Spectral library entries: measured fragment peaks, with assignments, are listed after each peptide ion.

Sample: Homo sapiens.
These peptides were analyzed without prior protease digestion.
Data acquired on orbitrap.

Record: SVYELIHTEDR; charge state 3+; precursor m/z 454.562
{104.071, 0.03}
{110.072, 0.08} [imm(H)]
{114.092, 0.07}
{116.071, 0.01}
{120.081, 0.03}
{129.102, 0.02}
{136.076, 0.29} [imm(Y)]
{159.113, 1.00} [a2]
{173.129, 0.01}
{175.119, 0.12} [y1]
{187.108, 0.15} [b2]
{199.181, 0.03}
{215.139, 0.02} [internal EL-CO]
{217.381, 0.02}
{243.135, 0.02} [internal EL]
{251.151, 0.02} [internal IH]
{265.118, 0.15} [internal YE-CO]
{290.146, 0.08} [y2]
{292.212, 0.06}
{293.113, 0.37} [internal YE]
{313.129, 0.02}
{403.164, 0.01}
{406.198, 0.16} [internal YEL]
{419.189, 0.03} [y3]
{520.238, 0.23} [y4]
{570.279, 0.01}
{628.353, 0.01}
{639.286, 0.14} [y5-H2O]
{640.274, 0.02} [y5-NH3]
{657.295, 0.81} [y5]
{752.376, 0.04} [y6-H2O]
{770.380, 0.33} [y6]
{883.464, 0.39} [y7]
{994.494, 0.11} [y8-H2O]
{1012.519, 0.15}
{1013.508, 0.01}
{1157.555, 0.08} [y9-H2O]
{1175.573, 0.30} [y9]
Certainty: almost certain, 99%

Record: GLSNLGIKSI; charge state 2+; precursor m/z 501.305
{70.065, 0.09}
{72.082, 0.24}
{74.061, 0.04}
{84.045, 0.05}
{84.082, 0.11} [imm(K-NH3)]
{86.097, 1.00} [imm(L/I)]
{102.056, 0.11}
{110.072, 0.04}
{118.087, 0.13}
{120.082, 0.12}
{129.103, 0.69}
{132.102, 0.18} [y1]
{143.119, 0.88} [a2]
{145.098, 0.09}
{171.113, 0.39} [b2]
{173.094, 0.09}
{173.129, 0.12}
{183.114, 0.04}
{199.180, 0.05}
{200.139, 0.04} [internal NL-CO]
{201.123, 0.06} [y2-H2O]
{202.083, 0.18} [internal SN]
{219.134, 0.20} [y2]
{228.134, 0.04} [internal NL]
{229.119, 0.13}
{240.135, 0.04} [b3-H2O]
{242.187, 0.08} [internal IK]
{258.145, 0.07} [b3]
{285.155, 0.06} [internal NLG]
{299.208, 0.06} [internal GIK]
{315.168, 0.05} [internal LSN]
{327.166, 0.07}
{337.152, 0.06}
{347.229, 0.41} [y3]
{353.099, 0.04}
{354.178, 0.08} [b4-H2O]
{355.161, 0.15} [b4-NH3]
{368.231, 0.03}
{372.189, 0.14} [b4]
{386.241, 0.09} [internal GIKS]
{422.178, 0.06}
{440.250, 0.09}
{445.170, 0.04}
{457.277, 0.09} [a5]
{460.314, 0.07} [y4]
{468.248, 0.13} [b5-NH3]
{485.274, 0.10} [b5]
{499.323, 0.05} [y5-H2O]
{517.336, 0.35} [y5]
{525.268, 0.05} [b6-NH3]
{555.328, 0.14}
{585.351, 0.06}
{630.419, 0.19} [y6]
{638.349, 0.06} [b7-NH3]
{668.411, 0.05}
{683.381, 0.04}
{700.404, 0.09}
{737.431, 0.08}
{744.456, 0.09} [y7]
{755.437, 0.08}
{814.474, 0.04} [y8-NH3]
{831.495, 0.31} [y8]
{842.345, 0.19}
{884.493, 0.07}
Certainty: almost certain, 99%